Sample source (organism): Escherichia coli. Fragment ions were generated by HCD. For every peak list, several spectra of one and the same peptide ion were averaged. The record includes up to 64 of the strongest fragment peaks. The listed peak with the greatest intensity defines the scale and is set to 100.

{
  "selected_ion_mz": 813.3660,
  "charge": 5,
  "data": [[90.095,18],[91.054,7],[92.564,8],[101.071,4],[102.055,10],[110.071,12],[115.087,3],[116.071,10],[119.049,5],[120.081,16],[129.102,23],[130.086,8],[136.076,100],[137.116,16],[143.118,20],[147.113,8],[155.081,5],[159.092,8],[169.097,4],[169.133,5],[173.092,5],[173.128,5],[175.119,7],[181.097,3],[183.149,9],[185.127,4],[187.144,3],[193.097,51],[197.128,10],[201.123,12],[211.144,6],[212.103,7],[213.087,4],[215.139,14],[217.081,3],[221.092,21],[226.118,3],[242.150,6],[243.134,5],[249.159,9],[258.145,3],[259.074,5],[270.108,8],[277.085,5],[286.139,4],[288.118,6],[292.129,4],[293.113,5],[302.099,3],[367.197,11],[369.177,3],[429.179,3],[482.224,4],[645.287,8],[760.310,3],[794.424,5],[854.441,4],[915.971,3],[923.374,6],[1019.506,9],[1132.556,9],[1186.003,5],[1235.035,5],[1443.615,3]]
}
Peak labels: 102.055 imm. E, 110.071 imm. H, 120.081 imm. F, 129.102 y1-H2O, 130.086 y1-NH3, 136.076 imm. Y, 147.113 y1, 155.081 AT-H2O internal, 173.092 AT internal, 193.097 a2, 215.139 IE-CO internal, 217.081 TD internal, 221.092 b2, 243.134 IE internal, 259.074 EM[Oxidation]-H2O internal, 270.108 ATD-H2O internal, 277.085 EM[Oxidation] internal, 286.139 DGI internal, 288.118 ATD internal, 292.129 b3, 302.099 EDG internal, 367.197 y3, 482.224 y4, 645.287 y5, 760.310 y6, 923.374 y7, 1235.035 y20^2, 1443.615 y12
ID: GYATDIEM[Oxidation]IGIEDGIVEFHRNNETTSCKYDYDGYK 0.90
Formula: C176H260N44O63S2
Theoretical neutral mass: 4061.7935 Da
Explained intensity: 59%